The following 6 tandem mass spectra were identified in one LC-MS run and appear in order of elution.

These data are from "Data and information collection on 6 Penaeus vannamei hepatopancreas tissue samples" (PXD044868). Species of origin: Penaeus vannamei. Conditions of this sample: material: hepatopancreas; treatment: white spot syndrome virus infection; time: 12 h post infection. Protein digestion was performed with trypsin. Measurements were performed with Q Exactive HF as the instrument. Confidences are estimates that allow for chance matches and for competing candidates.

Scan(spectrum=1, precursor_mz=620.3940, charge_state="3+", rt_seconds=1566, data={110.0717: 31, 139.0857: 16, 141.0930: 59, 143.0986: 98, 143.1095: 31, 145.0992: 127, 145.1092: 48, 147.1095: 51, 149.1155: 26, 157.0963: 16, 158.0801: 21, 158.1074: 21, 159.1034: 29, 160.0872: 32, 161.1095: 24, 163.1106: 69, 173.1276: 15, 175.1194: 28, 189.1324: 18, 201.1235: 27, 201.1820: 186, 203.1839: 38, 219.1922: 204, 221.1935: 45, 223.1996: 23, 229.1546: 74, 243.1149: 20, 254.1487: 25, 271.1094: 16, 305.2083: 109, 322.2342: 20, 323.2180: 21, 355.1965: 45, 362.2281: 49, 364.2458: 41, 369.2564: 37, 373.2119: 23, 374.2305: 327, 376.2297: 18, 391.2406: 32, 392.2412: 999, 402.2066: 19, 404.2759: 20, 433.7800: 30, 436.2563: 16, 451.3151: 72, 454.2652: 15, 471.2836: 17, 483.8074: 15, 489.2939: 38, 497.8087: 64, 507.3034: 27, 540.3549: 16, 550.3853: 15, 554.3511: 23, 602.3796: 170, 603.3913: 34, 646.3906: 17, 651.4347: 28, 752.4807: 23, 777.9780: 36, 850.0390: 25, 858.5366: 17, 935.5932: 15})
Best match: (itraq8)-K(itraq8)EQLTTVK(itraq8), very likely, 90%
Intensity explained: 9%
Peak assignments: {"451.32": "y1 +K(itraq8)", "550.39": "y2 +V", "651.43": "y3 +T", "752.48": "y4 +T", "369.26": "b1++ +(itraq8)-K(itraq8)", "433.78": "b2++ +E", "497.81": "b3++ +Q", "554.35": "b4++ +L", "489.29": "b3-NH3++", "646.39": "b6-H2O++"}

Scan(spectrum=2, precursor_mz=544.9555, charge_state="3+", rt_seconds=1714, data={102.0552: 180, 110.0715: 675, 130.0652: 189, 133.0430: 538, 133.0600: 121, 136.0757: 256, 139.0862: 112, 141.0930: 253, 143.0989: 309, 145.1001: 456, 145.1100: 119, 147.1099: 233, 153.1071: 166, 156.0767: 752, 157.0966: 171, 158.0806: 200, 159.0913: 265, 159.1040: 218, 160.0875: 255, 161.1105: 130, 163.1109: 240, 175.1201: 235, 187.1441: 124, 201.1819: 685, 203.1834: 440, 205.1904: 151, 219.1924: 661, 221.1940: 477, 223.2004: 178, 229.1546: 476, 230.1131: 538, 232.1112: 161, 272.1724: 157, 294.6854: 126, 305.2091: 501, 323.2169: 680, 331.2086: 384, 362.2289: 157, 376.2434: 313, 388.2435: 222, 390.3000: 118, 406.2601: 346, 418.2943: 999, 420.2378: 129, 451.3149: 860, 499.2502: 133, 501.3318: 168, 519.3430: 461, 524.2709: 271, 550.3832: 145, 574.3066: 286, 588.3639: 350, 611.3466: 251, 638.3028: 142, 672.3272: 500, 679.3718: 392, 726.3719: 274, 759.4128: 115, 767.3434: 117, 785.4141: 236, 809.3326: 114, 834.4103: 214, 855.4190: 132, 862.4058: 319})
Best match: (itraq8)-TIC(cam)VEDC(cam)K(itraq8), very likely, 90%
Intensity explained: 21%
Protein match: p23 (G8EEE0)
Protein positions: 23-30
Peak assignments: {"451.31": "y1 +K(itraq8)", "611.35": "y2 +C(cam)", "726.37": "y3 +D", "855.42": "y4 +E", "406.26": "b1 +(itraq8)-T", "519.34": "b2 +I", "679.37": "b3 +C(cam)", "501.33": "b2-H2O", "102.06": "imm(E)", "133.04": "imm(C(cam))", "305.21": "tag ion"}

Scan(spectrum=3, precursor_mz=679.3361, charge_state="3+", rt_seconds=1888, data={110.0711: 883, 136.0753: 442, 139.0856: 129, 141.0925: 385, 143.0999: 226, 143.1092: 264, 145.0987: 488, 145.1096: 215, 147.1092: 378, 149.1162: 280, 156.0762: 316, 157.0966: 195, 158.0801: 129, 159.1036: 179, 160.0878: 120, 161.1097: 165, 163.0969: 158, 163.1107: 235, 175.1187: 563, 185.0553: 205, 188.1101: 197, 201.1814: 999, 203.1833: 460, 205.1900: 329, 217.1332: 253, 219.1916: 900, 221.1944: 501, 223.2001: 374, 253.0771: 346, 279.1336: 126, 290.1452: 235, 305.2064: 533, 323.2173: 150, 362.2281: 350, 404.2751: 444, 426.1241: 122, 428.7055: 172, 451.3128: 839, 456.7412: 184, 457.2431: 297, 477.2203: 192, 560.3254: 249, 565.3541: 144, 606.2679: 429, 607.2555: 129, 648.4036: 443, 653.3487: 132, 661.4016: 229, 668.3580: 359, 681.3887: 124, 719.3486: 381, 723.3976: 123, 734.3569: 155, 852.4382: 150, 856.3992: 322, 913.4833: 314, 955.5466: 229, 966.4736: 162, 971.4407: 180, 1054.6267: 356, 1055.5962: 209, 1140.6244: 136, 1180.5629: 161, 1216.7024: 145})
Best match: (itraq8)-GPTYENVDHLEAC(cam)AR, near certain, 99%
Intensity explained: 25%
Protein match: Apple domain-containing protein (C7M84_019268, A0A423SF89)
Protein positions: 729-743
Peak assignments: {"175.12": "y1 +R", "477.22": "y4 +AC(cam)A", "606.27": "y5 +E", "719.35": "y6 +L", "856.40": "y7 +H", "428.71": "y7++", "971.44": "y8 +D", "362.23": "b1 +(itraq8)-G", "560.33": "b3 +PT", "723.40": "b4 +Y", "852.44": "b5 +E", "966.47": "b6 +N", "1180.56": "b8 +VD", "110.07": "imm(H)", "136.08": "imm(Y)"}

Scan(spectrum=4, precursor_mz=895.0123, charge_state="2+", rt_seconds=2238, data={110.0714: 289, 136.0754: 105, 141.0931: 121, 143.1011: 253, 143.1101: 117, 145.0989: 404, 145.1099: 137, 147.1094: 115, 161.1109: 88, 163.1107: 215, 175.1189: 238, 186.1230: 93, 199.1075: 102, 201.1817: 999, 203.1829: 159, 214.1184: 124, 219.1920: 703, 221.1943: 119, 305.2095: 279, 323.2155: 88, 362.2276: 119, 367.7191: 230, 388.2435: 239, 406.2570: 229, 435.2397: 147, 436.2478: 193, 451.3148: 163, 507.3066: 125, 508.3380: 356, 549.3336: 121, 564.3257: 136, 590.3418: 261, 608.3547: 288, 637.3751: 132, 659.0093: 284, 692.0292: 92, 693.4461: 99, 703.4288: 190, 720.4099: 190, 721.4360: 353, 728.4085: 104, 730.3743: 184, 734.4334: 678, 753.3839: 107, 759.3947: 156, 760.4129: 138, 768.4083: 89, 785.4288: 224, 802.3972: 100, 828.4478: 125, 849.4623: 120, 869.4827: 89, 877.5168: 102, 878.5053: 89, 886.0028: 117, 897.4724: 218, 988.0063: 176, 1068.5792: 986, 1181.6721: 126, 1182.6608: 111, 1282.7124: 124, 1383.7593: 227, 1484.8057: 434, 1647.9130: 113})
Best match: (itraq8)-TTTLPSVGPGALQSR, near certain, 99%
Intensity explained: 28%
Protein match: Protein transport protein Sec24A (C7M84_024004, A0A3R7Q0I3)
Protein positions: 979-993
Peak assignments: {"175.12": "y1 +R", "728.41": "y7", "785.43": "y8 +G", "1068.58": "y11 +PSV", "1181.67": "y12 +L", "1282.71": "y13 +T", "1383.76": "y14 +T", "406.26": "b1 +(itraq8)-T", "507.31": "b2 +T", "608.35": "b3 +T", "721.44": "b4 +L", "768.41": "y8-NH3", "590.34": "b3-H2O", "703.43": "b4-H2O", "693.45": "a4", "886.00": "precursor-H2O++"}

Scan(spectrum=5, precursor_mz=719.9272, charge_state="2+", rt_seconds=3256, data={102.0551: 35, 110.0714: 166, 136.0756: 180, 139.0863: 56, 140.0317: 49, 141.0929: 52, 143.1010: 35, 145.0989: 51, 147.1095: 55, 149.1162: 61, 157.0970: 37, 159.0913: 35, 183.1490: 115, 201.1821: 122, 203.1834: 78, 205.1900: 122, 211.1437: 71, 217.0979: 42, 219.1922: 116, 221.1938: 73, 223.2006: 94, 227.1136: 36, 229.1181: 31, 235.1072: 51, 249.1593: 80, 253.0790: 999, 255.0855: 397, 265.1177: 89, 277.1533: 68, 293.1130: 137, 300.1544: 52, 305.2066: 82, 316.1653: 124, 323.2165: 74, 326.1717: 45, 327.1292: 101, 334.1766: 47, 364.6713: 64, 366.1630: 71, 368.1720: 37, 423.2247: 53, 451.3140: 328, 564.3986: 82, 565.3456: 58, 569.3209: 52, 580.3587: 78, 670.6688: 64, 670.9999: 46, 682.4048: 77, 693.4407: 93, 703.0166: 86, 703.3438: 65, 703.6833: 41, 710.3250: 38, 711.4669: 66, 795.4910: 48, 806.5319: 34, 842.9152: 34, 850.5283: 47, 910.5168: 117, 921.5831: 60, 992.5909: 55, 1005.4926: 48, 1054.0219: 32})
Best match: FSVLADILEK(itraq8), very likely, 90%
Intensity explained: 15%
Protein match: Transforming growth factor-beta-induced protein ig-h3 (C7M84_004580, A0A3R7MHP7)
Protein positions: 221-230
Peak assignments: {"451.31": "y1 +K(itraq8)", "580.36": "y2 +E", "693.44": "y3 +L", "806.53": "y4 +I", "992.59": "y6 +AD", "235.11": "b2 +FS", "334.18": "b3 +V", "217.10": "b2-H2O", "316.17": "b3-H2O", "102.06": "imm(E)"}

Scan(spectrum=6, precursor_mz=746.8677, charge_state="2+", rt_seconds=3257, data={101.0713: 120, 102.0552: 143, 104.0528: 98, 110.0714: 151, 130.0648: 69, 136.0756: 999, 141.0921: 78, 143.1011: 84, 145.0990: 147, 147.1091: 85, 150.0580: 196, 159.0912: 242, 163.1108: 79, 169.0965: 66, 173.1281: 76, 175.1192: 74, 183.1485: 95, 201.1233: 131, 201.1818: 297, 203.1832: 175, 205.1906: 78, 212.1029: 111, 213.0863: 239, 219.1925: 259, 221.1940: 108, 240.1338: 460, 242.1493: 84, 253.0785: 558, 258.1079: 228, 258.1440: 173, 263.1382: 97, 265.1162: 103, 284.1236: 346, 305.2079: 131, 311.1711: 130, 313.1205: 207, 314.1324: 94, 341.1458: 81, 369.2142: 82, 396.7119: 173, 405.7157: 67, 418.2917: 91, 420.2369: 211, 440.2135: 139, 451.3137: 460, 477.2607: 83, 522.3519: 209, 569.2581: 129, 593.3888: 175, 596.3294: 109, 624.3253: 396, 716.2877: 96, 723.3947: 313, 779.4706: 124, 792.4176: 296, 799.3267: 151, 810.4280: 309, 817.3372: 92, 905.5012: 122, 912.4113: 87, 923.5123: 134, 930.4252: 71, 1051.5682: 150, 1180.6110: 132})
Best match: (itraq8)-DGFVSLQEYM, near certain, 99%
Intensity explained: 36%
Protein match: Spectrin alpha chain (C7M84_018870, A0A3R7LUE4)
Protein positions: 2325-2334
Peak assignments: {"150.06": "y1 +M", "313.12": "y2 +Y", "420.24": "b1 +(itraq8)-D", "477.26": "b2 +G", "624.33": "b3 +F", "723.39": "b4 +V", "810.43": "b5 +S", "923.51": "b6 +L", "1051.57": "b7 +Q", "1180.61": "b8 +E", "792.42": "b5-H2O", "905.50": "b6-H2O", "596.33": "a3", "101.07": "imm(Q)", "102.06": "imm(E)", "104.05": "imm(M)", "136.08": "imm(Y)"}